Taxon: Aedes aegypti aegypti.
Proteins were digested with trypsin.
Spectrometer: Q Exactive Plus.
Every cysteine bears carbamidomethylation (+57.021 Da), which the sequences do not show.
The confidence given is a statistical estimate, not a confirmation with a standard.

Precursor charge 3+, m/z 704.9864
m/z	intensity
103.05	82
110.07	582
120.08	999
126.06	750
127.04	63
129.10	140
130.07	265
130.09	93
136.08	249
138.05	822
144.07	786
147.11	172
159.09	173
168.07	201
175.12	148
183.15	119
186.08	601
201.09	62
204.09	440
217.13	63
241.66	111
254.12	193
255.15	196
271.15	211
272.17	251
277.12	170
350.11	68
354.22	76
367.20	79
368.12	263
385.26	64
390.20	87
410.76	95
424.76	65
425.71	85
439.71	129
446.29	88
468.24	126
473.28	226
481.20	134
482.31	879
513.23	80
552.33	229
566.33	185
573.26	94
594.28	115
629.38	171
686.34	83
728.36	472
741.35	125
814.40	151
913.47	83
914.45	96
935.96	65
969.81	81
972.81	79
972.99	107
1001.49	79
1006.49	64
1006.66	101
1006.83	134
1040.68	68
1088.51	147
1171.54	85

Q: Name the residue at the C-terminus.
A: The residue is lysine (K).

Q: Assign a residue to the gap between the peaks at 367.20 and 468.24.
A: For a gap of 101.04, the match is threonine (T), with residue mass 101.05.

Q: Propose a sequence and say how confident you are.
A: DDHLLFHM(ox)SSWPYTGYK 99%

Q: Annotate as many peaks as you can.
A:
mz,ion
120.08,imm. F
110.07,imm. H
728.36,y6
368.12,b3
136.08,imm. Y
159.09,imm. W
147.11,y1
1088.51,y9
129.10,y1-H2O
481.20,b4
439.71,b7++
468.24,y4
741.35,b6
594.28,b5
130.09,y1-NH3
1171.54,y10-CH4SO
513.23,b8++
367.20,y3
350.11,b3-H2O

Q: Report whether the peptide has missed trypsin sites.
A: No site was missed.